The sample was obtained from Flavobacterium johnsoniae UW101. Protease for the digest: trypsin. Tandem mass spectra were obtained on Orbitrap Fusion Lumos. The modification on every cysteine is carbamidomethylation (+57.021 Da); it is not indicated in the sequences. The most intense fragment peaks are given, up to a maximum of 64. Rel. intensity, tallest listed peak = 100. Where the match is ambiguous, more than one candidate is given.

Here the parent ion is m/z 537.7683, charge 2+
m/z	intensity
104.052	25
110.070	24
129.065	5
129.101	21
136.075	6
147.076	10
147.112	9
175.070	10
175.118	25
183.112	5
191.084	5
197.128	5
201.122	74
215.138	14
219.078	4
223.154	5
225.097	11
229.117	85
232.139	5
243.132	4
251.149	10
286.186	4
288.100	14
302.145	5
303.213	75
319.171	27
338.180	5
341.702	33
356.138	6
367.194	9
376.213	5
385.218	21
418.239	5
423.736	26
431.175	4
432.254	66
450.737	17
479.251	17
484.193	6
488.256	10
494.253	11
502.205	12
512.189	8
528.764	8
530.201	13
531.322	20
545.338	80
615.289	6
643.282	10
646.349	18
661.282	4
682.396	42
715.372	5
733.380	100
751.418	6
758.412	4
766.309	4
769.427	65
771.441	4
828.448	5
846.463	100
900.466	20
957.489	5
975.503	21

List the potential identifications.
- SSMSHLLSGR	secure

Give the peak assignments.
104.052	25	M immonium
110.070	24	H immonium
129.065	5	none
129.101	21	none
136.075	6	none
147.076	10	a2
147.112	9	none
175.070	10	b2
175.118	25	y1
183.112	5	LS-H2O internal
191.084	5	SM-CO internal
197.128	5	none
201.122	74	LS internal
215.138	14	none
219.078	4	SM internal
223.154	5	HL-CO internal
225.097	11	SH internal
229.117	85	none
232.139	5	y2
243.132	4	none
251.149	10	HL internal
286.186	4	none
288.100	14	b3-H2O
302.145	5	y3-NH3
303.213	75	none
319.171	27	y3
338.180	5	SHL internal
341.702	33	y6++
356.138	6	MSH internal
367.194	9	none
376.213	5	y7-H2O++
385.218	21	y7++
418.239	5	none
423.736	26	none
431.175	4	none
432.254	66	y4
450.737	17	y8++
479.251	17	none
484.193	6	none
488.256	10	none
494.253	11	y9++
502.205	12	a5
512.189	8	b5-H2O
528.764	8	p-H2O++
530.201	13	b5
531.322	20	none
545.338	80	y5
615.289	6	a6
643.282	10	b6
646.349	18	none
661.282	4	none
682.396	42	y6
715.372	5	none
733.380	100	none
751.418	6	y7-H2O
758.412	4	none
766.309	4	none
769.427	65	y7
771.441	4	none
828.448	5	none
846.463	100	none
900.466	20	y8
957.489	5	none
975.503	21	none

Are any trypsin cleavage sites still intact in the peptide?
Count: 0.

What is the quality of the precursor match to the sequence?
The computed m/z is 537.7717; the error is therefore -6.3 ppm.

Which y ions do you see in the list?
y1, y2, y3, y4, y5, y6, y7, y8 and y9.

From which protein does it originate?
Bacteriophage CI repressor (Fjoh_2803, A5FG44), residues 34 to 43.